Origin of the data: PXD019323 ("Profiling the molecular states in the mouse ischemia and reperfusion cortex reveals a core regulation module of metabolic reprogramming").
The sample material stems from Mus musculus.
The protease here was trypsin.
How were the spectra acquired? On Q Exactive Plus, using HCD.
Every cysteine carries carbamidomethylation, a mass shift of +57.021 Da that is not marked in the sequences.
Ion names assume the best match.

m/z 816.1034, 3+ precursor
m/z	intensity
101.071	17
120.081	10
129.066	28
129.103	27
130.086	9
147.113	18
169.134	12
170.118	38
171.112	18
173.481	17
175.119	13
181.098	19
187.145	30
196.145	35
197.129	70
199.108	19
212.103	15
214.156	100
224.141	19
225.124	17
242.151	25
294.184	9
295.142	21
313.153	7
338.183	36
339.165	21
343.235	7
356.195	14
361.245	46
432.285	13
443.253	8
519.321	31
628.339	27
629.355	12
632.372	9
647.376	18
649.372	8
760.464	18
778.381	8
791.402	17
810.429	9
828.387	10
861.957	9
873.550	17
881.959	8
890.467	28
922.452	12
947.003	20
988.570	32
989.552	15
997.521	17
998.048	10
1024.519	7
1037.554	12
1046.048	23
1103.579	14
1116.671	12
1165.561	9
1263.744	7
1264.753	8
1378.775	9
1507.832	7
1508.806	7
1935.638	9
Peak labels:
m/z 147.113: y1 +K
m/z 361.245: y2 +K(+86.04)
m/z 432.285: y3 +A
m/z 519.321: y4 +S
m/z 647.376: y5 +Q
m/z 760.464: y6 +L
m/z 873.550: y7 +L
m/z 988.570: y8 +D
m/z 1116.671: y9 +K
m/z 1263.744: y10 +F
m/z 632.372: y10++
m/z 1378.775: y11 +D
m/z 1507.832: y12 +E
m/z 861.957: y14++ +SQ
m/z 890.467: y15++ +G
m/z 947.003: y16++ +L
m/z 997.521: y17++ +T
m/z 1046.048: y18++ +P
m/z 242.151: b2 +QI
m/z 356.195: b3 +N
m/z 129.103: y1-H2O
m/z 130.086: y1-NH3
m/z 343.235: y2-H2O
m/z 629.355: y5-H2O
m/z 881.959: y15-NH3++
m/z 1037.554: y18-NH3++
m/z 224.141: b2-H2O
m/z 225.124: b2-NH3
m/z 338.183: b3-H2O
m/z 339.165: b3-NH3
m/z 649.372: b6-H2O
m/z 922.452: b9-NH3
m/z 1165.561: b11-H2O
m/z 778.381: b14-H2O++
m/z 101.071: a1
m/z 214.156: a2
m/z 810.429: precursor-NH3+++
m/z 171.112: int LG
m/z 181.098: int PT-H2O
m/z 199.108: int PT
m/z 212.103: int NP
m/z 295.142: int NPT-H2O
m/z 313.153: int NPT
m/z 120.081: F immonium
m/z 1264.753: y10 isotope
Best hit: QINPTLGSQEDFKDLLQSAK(+86.04)K
How sure: 90%
Mass error: +5.4 ppm; Backbone bonds with an ion: 18 of 20; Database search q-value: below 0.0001; Taxon: Mus musculus; Precursor neutral mass: 2445.288 Da; Stretches of unproven order: Q1-I2, S8-Q9